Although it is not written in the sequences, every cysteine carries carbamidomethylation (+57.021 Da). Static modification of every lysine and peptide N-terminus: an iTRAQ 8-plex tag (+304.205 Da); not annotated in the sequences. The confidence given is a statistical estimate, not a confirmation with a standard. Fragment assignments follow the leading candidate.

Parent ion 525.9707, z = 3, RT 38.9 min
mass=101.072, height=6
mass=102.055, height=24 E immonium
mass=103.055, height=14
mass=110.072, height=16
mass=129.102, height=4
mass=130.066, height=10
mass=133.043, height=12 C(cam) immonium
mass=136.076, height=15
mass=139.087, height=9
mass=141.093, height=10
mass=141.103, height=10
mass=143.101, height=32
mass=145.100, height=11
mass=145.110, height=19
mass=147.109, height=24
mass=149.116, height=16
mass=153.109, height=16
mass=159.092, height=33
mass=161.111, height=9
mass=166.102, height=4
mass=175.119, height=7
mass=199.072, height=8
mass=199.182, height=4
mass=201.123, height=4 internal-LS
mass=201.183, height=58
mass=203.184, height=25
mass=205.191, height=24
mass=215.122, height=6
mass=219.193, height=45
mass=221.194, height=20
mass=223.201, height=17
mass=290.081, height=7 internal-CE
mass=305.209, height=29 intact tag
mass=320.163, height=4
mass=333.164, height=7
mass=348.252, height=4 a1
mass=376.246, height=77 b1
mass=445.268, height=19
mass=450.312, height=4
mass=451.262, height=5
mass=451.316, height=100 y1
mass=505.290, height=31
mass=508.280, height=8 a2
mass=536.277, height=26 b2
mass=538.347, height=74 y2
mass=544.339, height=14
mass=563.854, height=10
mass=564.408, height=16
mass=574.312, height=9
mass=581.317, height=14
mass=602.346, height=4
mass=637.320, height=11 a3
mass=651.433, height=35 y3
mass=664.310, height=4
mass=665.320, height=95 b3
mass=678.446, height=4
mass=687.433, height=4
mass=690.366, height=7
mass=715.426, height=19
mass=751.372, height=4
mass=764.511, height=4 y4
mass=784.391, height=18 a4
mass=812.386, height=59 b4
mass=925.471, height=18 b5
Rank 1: ACEFLLSK
Estimated confidence: 99%
Next best: nothing close
Chemical formula: C57[13C]14H118N16[15N]2O19S; Error: -3.1 ppm; Share of listed intensity explained: 48%; Bonds covered: 7 of 7; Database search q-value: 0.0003; Protein: LSS (W5S119); Location: 369-376; Organism: Ctenopharyngodon idella; Residues the ladder does not order: none

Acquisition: The proteins were cleaved with trypsin. Instrument for these spectra: Q Exactive.